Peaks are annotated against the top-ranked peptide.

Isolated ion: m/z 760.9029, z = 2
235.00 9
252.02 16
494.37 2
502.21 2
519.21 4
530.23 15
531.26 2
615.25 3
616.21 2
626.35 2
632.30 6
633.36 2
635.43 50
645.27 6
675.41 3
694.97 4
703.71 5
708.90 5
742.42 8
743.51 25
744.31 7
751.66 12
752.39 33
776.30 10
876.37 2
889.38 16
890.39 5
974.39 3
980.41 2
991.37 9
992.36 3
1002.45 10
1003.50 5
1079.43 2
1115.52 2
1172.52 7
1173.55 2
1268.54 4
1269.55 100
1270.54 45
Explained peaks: {"530.23": "y4", "645.27": "y5", "776.30": "y6", "889.38": "y7", "1002.45": "y8", "1115.52": "y9", "1172.52": "y10", "1269.55": "y11", "635.43": "y11^2", "252.02": "b2", "519.21": "b5", "632.30": "b6", "876.37": "b8", "991.37": "b9", "626.35": "y11-18^2", "694.97": "y12-18^2", "235.00": "b2-17", "502.21": "b5-17", "615.25": "b6-17", "974.39": "b9-17", "751.66": "precursor-18^2", "531.26": "y4 M+1", "633.36": "b6 M+1", "890.39": "y7 M+1", "992.36": "b9 M+1", "1003.50": "y8 M+1", "1173.55": "y10 M+1", "1270.54": "y11 M+1"}
Possible peptides: {"NHPGLLLMDTTFR(+6)": "high, 99%"}
Modifications: a heavy SILAC label on R13; Monoisotopic mass: 1519.7913 Da; Explained intensity: 78%; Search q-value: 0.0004; From protein: Pyruvate carboxylase, mitochondrial (PC, P11498); Location: 559-571; Organism: Homo sapiens; Neutral mass: 1519.791 Da

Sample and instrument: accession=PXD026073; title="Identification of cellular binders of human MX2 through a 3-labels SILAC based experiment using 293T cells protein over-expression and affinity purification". Sample origin: Homo sapiens. Protease for the digest: trypsin. Run on LTQ Orbitrap Velos. Fragment tolerance: 0.5 m/z.